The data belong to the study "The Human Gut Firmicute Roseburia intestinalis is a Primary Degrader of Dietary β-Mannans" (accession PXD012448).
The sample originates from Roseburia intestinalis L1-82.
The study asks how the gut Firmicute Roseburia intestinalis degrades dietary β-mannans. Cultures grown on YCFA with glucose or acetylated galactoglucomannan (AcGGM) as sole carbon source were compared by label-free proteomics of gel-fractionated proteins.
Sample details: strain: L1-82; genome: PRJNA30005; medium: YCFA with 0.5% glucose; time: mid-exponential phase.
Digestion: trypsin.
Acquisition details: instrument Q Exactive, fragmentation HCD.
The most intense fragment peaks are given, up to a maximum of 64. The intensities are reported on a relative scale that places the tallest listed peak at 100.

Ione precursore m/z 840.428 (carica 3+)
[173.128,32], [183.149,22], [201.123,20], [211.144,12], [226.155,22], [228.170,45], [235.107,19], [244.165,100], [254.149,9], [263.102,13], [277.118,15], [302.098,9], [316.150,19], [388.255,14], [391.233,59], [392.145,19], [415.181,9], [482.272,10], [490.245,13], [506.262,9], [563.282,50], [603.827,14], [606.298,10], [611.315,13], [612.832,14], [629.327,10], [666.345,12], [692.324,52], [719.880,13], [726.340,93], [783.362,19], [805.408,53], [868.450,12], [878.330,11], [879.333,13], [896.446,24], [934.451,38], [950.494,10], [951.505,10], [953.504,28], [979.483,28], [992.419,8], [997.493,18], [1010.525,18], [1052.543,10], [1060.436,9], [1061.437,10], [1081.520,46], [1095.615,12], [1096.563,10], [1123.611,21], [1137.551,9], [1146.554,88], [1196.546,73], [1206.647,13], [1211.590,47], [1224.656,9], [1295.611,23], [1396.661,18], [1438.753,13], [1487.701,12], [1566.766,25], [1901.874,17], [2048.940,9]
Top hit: VKPIRDEN[+0.9840]GITVDFEIEGDFPK 95%
PTMs: deamidation on N8
Formula: C113H175N27O38
Calculated monoisotopic mass: 2518.2591 Da
Intensity explained: 76%
Bond coverage: 14 of 21
Protein: Formate acetyltransferase (pflB, C7G8N9)
Location: 553-574
Peak labels: 173.128: internal TV-28 | 201.123: internal TV | 211.144: b2-17 | 226.155: y2-18 | 228.170: b2 | 235.107: internal DF-28 | 244.165: y2 | 263.102: internal DF | 277.118: internal FE | 302.098: internal EN[+0.9840]G | 316.150: internal TVD | 391.233: y3 | 392.145: internal DFE | 415.181: internal EN[+0.9840]GI | 482.272: internal PIRD | 506.262: y4 | 563.282: y5 | 603.827: b11-18(2+) | 611.315: internal PIRDE | 612.832: b11(2+) | 692.324: y6 | 719.880: b13(2+) | 726.340: internal PIRDEN[+0.9840] | 805.408: y7 | 934.451: y8 | 953.504: b8 | 1010.525: b9 | 1081.520: y9 | 1095.615: a10 | 1123.611: b10 | 1137.551: y20-18(2+) | 1146.554: y20(2+) | 1196.546: y10 | 1206.647: b11-18 | 1224.656: b11 | 1295.611: y11 | 1396.661: y12 | 1438.753: b13 | 1566.766: y14